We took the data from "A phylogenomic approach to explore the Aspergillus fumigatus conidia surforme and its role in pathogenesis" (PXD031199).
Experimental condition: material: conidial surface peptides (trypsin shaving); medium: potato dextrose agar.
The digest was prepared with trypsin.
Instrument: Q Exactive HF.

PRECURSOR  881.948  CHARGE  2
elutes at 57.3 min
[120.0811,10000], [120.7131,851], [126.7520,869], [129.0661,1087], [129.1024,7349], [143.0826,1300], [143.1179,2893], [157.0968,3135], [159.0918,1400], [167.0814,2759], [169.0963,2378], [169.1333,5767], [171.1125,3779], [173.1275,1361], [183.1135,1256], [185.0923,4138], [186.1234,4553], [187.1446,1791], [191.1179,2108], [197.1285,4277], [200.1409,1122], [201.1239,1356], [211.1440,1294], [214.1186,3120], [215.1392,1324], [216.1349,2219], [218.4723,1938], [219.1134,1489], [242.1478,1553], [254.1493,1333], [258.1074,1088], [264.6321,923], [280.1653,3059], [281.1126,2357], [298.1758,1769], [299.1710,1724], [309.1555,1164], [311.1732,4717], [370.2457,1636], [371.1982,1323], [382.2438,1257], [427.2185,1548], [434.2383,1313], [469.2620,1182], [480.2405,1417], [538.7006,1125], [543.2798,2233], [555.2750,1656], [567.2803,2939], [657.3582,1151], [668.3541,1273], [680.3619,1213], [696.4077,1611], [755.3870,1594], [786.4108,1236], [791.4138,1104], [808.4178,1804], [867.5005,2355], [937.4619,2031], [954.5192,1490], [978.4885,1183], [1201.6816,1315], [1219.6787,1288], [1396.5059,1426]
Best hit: unassigned